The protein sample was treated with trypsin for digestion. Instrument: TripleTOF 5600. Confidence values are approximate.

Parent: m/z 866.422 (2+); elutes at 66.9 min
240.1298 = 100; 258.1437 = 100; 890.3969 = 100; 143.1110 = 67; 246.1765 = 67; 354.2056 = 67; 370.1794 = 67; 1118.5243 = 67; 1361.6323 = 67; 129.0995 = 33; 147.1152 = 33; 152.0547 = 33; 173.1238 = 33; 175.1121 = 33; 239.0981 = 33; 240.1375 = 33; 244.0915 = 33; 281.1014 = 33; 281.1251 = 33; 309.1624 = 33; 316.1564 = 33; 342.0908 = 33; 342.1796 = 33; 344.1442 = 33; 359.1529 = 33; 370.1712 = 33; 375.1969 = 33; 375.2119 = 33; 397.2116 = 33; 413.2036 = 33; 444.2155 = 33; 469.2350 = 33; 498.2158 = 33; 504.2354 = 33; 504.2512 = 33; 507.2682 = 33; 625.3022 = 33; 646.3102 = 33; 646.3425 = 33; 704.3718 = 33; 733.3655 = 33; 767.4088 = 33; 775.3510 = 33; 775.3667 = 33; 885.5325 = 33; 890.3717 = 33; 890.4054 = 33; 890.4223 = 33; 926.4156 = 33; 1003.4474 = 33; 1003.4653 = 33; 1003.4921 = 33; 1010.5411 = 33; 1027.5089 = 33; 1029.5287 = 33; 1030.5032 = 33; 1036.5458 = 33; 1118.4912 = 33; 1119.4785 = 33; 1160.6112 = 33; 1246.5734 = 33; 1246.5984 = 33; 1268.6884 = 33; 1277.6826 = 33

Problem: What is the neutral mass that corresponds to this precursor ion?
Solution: Using (m/z − 1.00728) × 2, the mass is 1730.829 Da.

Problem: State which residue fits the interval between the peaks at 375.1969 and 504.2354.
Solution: The spacing of 129.0385 matches glutamate (E), whose residue mass is 129.0426.

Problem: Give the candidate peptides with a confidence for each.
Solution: {"AVSLDQDLDEAAEAER": 0.99}

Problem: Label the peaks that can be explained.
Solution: 258.1437 b3, 890.3969 y8, 240.1375 b3-H2O, 375.1969 y3, 504.2354 y4, 646.3102 y6, 775.3510 y7, 1003.4653 y9, 1118.4912 y10, 1246.5734 y11

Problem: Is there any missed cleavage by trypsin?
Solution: Zero missed sites.

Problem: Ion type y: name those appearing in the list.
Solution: y3, y4, y6, y7, y8, y9, y10 and y11.

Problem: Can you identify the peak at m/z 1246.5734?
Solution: The ion observed at m/z 1246.5734 is y11. It represents the last 11 residues (QDLDEAAEAER), charge 1+.